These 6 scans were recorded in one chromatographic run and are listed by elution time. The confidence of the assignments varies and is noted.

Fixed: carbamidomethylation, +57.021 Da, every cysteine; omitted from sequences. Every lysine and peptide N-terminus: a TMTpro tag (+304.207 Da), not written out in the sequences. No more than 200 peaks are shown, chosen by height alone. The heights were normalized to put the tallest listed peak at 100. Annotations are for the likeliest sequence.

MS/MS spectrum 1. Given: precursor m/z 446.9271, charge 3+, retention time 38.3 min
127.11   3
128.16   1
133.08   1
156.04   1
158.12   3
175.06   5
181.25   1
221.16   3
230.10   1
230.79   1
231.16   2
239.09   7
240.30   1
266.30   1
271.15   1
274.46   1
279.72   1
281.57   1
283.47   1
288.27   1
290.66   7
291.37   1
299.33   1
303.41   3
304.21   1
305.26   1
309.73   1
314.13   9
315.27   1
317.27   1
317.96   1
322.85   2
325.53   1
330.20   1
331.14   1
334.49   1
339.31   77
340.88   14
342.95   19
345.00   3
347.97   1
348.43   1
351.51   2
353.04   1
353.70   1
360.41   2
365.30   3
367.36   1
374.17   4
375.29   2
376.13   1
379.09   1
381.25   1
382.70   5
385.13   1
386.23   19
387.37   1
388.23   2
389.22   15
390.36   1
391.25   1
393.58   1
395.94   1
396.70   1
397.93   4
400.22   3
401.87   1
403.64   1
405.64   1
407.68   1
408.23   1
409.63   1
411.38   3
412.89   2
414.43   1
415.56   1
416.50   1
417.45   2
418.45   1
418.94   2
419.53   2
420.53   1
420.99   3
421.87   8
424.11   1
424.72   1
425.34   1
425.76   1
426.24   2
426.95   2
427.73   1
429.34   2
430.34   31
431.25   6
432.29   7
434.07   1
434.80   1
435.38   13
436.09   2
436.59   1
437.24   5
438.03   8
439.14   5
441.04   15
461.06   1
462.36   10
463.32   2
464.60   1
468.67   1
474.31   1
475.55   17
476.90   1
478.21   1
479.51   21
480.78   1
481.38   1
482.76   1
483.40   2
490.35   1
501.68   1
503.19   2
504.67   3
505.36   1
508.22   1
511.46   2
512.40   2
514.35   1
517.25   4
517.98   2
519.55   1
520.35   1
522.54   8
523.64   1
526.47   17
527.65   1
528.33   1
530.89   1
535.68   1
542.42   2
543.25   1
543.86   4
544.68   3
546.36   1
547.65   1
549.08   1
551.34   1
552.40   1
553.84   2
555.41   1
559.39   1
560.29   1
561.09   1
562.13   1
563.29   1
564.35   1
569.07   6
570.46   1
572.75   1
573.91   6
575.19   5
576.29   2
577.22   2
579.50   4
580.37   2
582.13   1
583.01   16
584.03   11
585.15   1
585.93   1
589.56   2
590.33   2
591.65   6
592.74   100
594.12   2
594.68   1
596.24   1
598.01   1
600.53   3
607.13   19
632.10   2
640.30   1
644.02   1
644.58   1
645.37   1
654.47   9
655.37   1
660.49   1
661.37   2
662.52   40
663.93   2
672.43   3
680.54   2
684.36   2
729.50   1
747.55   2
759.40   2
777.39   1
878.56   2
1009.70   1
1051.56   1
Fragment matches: 158.12 is y1-17, 175.06 is y1, 339.31 is b3^2+, 382.70 is b4^2+, 389.22 is y7^2+, 430.34 is b5-18^2+, 441.04 is parent-18^3+, 462.36 is y4, 463.32 is y4 isotope, 526.47 is b7^2+, 583.01 is b8^2+, 662.52 is y6, 878.56 is y8
Leading candidate: RTDSLSSLR
Reliability: high
Next best: none found
Mods: only the fixed ones; Matched intensity: 30%; Residues the ladder does not order: none

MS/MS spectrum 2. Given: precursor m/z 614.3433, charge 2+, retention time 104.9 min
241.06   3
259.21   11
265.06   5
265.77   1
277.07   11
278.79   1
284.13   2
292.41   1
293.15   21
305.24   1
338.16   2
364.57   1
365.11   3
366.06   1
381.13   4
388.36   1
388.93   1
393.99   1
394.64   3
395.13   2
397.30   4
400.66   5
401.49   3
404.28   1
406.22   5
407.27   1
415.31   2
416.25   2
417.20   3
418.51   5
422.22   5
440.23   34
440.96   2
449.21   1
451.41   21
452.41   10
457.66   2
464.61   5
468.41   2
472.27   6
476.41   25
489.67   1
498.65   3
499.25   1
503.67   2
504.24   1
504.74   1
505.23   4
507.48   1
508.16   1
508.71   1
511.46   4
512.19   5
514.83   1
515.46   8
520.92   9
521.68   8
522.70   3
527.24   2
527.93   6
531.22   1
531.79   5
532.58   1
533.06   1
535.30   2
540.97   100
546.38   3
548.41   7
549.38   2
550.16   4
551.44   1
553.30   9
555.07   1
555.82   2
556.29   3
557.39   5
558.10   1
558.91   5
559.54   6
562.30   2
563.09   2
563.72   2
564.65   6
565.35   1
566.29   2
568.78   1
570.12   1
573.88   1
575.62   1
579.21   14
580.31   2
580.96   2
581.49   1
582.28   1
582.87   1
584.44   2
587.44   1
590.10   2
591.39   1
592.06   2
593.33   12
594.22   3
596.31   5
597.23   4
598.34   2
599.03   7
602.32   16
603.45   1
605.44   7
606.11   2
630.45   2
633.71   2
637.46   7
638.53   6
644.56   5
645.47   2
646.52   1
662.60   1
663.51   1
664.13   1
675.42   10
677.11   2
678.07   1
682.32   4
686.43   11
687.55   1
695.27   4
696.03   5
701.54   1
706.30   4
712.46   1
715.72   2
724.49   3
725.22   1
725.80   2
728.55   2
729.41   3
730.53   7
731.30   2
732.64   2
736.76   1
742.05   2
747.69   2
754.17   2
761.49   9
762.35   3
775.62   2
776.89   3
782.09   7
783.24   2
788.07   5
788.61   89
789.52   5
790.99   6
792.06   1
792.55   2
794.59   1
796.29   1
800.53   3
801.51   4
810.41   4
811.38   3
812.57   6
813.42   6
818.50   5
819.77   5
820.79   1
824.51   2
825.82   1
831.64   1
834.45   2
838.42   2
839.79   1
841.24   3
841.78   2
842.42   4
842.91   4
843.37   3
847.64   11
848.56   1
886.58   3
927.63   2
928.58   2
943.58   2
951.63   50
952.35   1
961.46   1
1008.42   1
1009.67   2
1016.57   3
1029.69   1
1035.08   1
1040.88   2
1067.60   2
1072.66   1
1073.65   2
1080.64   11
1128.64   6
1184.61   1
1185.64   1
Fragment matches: 259.21 is y2-18, 277.07 is y2, 422.22 is y3-18, 440.23 is y3, 553.30 is y4, 675.42 is b4, 788.61 is b5, 789.52 is b5 isotope, 810.41 is y7, 951.63 is b6, 1080.64 is b7
Leading candidate: ISGLIYEE
Reliability: high
Next best: none found
Mods: only the fixed ones; Matched intensity: 25%; Residues the ladder does not order: S2-L4

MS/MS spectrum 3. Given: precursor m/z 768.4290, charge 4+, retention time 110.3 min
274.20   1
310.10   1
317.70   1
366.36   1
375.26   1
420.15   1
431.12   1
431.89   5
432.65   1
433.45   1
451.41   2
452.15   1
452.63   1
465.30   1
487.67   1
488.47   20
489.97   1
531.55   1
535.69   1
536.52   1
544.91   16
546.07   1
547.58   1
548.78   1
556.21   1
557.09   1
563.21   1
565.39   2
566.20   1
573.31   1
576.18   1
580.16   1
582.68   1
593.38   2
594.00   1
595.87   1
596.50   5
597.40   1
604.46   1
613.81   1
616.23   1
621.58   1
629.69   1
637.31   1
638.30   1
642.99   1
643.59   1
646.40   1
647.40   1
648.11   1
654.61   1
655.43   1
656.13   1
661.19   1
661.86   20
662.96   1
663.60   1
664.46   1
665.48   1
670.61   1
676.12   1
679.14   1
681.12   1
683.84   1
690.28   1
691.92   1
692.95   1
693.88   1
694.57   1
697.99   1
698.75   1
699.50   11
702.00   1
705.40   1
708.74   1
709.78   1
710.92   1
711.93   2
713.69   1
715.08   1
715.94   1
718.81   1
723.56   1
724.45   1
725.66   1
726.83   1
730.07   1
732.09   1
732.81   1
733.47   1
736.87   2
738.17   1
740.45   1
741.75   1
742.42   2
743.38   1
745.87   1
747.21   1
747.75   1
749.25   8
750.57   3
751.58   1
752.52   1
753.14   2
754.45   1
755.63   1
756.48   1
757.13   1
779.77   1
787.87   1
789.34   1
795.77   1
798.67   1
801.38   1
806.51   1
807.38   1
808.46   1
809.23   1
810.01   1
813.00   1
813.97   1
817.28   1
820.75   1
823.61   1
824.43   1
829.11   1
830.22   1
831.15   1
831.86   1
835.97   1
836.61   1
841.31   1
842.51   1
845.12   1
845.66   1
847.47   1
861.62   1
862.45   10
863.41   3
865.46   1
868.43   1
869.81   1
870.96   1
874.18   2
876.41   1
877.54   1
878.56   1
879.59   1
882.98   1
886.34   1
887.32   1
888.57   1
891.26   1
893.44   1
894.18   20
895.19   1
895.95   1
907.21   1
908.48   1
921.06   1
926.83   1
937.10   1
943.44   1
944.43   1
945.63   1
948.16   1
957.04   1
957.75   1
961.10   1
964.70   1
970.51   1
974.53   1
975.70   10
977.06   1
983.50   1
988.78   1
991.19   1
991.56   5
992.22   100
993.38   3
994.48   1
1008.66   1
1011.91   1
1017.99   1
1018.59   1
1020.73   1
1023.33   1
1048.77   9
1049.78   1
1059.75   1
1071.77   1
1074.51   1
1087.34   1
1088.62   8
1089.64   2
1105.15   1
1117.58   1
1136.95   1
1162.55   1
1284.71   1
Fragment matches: 431.89 is b6^2+, 451.41 is y1, 544.91 is b8^2+, 596.50 is y15^3+, 661.86 is y17^3+, 699.50 is y18^3+, 736.87 is y12^2+, 749.25 is b5, 862.45 is b6, 863.41 is b6 isotope, 894.18 is y15^2+, 975.70 is b7, 992.22 is y17^2+, 1048.77 is y18^2+, 1088.62 is b8, 1089.64 is b8 isotope
Leading candidate: AGNSDLILPVPAFNVINGGSHAGNK
Reliability: fairly high
Next best: none found
Mods: only the fixed ones; Matched intensity: 62%; Residues the ladder does not order: A1-D5, P9-V10, P11-F13, N14-N24

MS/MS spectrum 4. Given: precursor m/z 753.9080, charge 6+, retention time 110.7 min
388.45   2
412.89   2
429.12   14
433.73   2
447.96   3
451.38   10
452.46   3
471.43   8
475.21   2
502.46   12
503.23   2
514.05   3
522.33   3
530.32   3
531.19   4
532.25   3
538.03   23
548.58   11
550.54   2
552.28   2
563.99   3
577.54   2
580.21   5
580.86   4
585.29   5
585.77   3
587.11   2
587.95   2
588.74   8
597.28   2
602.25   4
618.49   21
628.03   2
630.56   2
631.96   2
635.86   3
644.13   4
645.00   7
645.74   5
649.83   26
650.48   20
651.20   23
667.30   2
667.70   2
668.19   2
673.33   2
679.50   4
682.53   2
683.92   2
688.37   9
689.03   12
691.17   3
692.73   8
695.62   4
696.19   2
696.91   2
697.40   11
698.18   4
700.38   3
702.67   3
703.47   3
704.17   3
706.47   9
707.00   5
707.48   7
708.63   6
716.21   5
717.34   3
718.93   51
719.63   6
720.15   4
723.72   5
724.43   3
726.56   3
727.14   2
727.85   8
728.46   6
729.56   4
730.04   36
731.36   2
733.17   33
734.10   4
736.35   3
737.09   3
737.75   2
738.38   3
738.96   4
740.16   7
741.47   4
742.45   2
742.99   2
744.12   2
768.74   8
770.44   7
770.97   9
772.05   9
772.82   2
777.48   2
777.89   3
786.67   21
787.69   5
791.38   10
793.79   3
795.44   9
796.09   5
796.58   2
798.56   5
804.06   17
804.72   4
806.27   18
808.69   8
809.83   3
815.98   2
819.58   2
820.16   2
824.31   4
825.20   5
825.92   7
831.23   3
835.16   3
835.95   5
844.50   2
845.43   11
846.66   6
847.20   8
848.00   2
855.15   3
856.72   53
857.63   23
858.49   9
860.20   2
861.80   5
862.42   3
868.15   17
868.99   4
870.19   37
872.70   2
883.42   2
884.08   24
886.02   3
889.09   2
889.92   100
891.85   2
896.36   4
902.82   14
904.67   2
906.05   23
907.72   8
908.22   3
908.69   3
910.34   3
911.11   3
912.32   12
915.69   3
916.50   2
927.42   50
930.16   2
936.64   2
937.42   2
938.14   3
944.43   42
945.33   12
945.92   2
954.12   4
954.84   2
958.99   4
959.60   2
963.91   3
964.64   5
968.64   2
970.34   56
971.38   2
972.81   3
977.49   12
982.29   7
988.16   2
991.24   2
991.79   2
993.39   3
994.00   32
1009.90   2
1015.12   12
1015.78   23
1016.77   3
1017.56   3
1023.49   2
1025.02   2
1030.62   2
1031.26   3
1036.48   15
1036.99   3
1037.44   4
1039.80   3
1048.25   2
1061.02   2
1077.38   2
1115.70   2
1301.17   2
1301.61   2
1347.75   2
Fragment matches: 649.83 is b8^2+, 688.37 is y10^2+, 706.47 is b9^2+, 795.44 is y12^2+, 804.06 is y19^3+, 806.27 is b11^2+, 856.72 is y8, 857.63 is y8 isotope, 870.19 is b12^2+, 889.92 is y21^3+, 902.82 is y14^2+, 927.42 is y22^3+, 970.34 is y23^3+, 994.00 is y24^3+, 1036.48 is y25^3+
Leading candidate: LHDEEIQELQAQIQEQHVQIDVDVSKPDLTAALR with an M+1 precursor
Reliability: medium
Next best: none found

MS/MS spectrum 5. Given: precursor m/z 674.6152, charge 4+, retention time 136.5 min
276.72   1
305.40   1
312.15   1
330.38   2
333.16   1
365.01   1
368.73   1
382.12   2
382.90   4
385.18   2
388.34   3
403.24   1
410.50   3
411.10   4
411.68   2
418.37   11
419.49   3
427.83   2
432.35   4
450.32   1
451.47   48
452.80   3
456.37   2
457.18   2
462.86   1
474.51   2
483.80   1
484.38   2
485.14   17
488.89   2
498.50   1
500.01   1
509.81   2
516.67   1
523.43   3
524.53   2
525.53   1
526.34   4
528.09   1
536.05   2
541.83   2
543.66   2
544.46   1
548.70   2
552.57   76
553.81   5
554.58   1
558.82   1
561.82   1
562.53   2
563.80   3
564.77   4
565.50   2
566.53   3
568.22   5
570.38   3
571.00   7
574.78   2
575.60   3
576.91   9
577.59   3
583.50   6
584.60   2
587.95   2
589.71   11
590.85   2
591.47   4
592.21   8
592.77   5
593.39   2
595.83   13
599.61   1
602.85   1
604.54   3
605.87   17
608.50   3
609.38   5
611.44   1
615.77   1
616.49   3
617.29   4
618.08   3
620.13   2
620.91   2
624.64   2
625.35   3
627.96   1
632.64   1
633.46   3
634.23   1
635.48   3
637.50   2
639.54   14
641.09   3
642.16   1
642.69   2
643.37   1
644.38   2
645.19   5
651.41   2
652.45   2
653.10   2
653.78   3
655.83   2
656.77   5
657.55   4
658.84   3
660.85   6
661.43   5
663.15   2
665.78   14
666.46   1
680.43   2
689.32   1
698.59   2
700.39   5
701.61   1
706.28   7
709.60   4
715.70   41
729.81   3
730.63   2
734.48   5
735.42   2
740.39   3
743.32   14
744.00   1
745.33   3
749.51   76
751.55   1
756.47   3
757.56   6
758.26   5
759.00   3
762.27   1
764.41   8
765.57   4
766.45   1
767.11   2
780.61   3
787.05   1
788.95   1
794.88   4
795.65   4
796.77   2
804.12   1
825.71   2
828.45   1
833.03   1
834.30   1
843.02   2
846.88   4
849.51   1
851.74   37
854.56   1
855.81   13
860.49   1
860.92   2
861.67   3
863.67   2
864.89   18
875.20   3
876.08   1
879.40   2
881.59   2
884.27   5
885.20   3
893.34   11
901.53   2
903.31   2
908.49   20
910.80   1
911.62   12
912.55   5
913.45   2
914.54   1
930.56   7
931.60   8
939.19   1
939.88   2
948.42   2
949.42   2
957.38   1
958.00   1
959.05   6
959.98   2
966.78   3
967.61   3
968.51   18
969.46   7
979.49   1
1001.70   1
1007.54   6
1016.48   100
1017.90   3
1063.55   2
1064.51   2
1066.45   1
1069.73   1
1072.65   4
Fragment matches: nothing assigned
Leading candidate: no reliable match

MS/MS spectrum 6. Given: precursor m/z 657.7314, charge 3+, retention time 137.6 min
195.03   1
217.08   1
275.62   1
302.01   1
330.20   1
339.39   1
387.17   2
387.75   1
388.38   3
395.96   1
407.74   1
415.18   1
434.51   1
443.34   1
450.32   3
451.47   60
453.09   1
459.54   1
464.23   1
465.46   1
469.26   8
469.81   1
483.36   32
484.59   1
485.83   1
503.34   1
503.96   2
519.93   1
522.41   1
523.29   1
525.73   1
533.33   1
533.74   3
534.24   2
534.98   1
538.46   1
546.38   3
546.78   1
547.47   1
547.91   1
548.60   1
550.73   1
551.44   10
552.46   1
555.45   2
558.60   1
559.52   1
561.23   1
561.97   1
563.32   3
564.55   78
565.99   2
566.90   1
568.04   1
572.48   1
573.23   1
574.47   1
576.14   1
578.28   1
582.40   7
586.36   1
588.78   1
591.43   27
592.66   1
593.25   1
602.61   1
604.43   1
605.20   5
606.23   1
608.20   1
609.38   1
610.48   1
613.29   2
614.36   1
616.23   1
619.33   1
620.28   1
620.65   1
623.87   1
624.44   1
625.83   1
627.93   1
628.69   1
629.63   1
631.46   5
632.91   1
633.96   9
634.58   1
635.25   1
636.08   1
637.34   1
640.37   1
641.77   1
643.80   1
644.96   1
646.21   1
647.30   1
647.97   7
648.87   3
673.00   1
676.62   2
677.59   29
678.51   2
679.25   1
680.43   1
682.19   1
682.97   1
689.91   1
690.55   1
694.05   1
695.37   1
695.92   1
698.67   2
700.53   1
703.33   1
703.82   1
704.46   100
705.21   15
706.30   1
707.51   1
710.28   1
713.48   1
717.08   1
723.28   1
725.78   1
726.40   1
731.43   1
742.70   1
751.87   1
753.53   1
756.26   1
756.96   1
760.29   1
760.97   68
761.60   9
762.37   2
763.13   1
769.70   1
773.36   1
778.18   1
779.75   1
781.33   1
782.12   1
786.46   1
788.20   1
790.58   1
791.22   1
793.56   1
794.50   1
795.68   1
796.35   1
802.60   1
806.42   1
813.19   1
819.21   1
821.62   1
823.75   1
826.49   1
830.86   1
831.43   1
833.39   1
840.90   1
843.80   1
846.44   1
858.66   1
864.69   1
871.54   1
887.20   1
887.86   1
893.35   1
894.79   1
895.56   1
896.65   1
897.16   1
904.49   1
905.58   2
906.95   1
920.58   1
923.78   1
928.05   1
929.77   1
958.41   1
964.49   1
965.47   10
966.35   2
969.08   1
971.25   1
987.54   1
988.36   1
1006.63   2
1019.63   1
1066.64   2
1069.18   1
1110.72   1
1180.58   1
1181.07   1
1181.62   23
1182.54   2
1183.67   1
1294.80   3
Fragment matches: 451.47 is y1, 483.36 is b6^2+, 503.96 is y6^2+, 533.74 is b7^2+, 546.38 is y2-18, 551.44 is b2, 552.46 is b2 isotope, 564.55 is y2, 582.40 is b8-18^2+, 591.43 is b8^2+, 647.97 is b9^2+, 677.59 is y3, 678.51 is y3 isotope, 704.46 is b10^2+, 965.47 is b6, 966.35 is b6 isotope, 1006.63 is y6, 1066.64 is b7, 1181.62 is b8, 1182.54 is b8 isotope, 1294.80 is b9
Leading candidate: FVFD(-18.01)AVTDIIIK
Reliability: fairly high
Next best: none found
Mods: dehydration on D4; Matched intensity: 61%; Residues the ladder does not order: F1-V2, F3-V6

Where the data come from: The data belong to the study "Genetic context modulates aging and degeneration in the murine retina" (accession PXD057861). Source organism: Mus musculus. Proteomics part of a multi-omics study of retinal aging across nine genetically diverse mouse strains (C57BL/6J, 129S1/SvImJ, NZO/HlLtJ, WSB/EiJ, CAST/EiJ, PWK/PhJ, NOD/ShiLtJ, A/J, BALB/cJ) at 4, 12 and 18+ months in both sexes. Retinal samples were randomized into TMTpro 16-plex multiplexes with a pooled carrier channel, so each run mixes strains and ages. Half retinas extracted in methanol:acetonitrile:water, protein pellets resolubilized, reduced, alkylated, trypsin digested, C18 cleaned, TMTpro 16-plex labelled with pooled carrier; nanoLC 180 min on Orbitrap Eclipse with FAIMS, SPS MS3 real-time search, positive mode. Sample conditions: material: retina; mixed conditions: nine mouse strains at 4, 12 and 18 months, both sexes, plus pooled carrier channel. Protein digestion was performed with trypsin. Fragmentation was carried out by CID, with Orbitrap Eclipse as the instrument. Fragment tolerance: 0.5 m/z.